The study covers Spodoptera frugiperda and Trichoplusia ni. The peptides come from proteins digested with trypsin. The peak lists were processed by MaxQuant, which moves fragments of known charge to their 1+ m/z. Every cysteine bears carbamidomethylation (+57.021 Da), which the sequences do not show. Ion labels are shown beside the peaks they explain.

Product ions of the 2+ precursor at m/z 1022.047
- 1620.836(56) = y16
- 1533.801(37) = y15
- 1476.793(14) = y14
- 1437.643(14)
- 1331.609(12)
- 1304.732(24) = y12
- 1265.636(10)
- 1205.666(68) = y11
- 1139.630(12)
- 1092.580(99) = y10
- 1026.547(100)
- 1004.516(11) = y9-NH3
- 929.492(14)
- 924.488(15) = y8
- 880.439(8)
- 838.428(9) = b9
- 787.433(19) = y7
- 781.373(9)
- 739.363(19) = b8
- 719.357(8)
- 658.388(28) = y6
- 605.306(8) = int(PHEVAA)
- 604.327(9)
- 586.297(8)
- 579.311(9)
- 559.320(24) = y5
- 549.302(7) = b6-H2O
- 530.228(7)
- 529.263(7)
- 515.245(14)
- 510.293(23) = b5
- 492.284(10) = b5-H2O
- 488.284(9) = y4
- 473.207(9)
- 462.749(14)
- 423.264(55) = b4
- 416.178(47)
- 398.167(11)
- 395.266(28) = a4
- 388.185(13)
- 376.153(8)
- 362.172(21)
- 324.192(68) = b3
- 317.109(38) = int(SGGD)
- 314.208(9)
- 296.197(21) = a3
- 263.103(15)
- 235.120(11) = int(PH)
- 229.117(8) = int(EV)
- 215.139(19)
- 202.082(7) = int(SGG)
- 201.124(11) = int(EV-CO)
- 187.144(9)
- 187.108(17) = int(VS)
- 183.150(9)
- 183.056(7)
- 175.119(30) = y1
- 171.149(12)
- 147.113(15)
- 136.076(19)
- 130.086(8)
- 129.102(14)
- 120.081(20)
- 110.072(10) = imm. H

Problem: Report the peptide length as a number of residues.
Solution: Residues: 20.

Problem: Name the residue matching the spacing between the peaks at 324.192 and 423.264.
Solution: That is a gap of 99.072, so it matches valine (V) (residue mass 99.068).

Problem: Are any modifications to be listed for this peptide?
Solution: Yep: cyclisation to pyroglutamate on the N-terminus.

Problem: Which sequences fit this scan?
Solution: [-17.0265]-QLVVSGGDVLAPHEVAALER, 0.99

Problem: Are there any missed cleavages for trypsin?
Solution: It has none.

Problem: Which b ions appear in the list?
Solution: b3, b4, b5, b8 and b9.

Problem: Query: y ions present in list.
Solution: y1, y4, y5, y6, y7, y8, y10, y11, y12, y14, y15 and y16.